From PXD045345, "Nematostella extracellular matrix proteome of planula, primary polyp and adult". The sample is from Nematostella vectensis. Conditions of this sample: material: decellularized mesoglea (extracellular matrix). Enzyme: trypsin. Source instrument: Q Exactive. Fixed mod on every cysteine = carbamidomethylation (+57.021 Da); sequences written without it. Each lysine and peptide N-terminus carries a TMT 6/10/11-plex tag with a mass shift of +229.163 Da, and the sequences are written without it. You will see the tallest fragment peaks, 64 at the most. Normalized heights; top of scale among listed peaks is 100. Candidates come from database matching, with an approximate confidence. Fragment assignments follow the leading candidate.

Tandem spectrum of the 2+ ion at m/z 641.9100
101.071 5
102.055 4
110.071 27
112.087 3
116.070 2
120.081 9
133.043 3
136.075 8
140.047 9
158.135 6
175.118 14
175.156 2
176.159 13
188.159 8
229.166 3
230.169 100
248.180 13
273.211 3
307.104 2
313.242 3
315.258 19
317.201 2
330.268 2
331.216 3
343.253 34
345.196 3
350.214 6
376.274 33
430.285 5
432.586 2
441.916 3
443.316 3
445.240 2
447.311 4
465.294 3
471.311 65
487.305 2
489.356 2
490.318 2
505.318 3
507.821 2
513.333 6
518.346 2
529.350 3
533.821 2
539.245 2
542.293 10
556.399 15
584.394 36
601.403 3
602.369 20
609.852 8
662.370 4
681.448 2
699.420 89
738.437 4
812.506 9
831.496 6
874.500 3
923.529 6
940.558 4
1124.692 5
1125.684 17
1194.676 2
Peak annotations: 376.274: y1 +K, 505.318: y2 +E, 602.369: y3 +P, 699.420: y4 +P, 350.214: y4²⁺, 812.506: y5 +L, 940.558: y6 +Q, 343.253: b1 +I, 471.311: b2 +Q, 584.394: b3 +L, 681.448: b4 +P, 487.305: y2-H2O, 923.529: y6-NH3, 315.258: a1, 443.316: a2, 556.399: a3, 101.071: imm(Q), 102.055: imm(E), 230.169: tag ion
Rank 1: IQLPPEK (99%)
Molecular formula: C54[13C]8H105N11[15N]2O15; Calculated monoisotopic mass: 1281.8062 Da; Explained intensity: 65%; Backbone bonds with an ion: 6 of 6; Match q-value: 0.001; From protein: Gamma-aminobutyric acid receptor-associated protein-like 2 (NEMVEDRAFT_v1g181063, A7RRA1); Order not fixed by the main ion series: none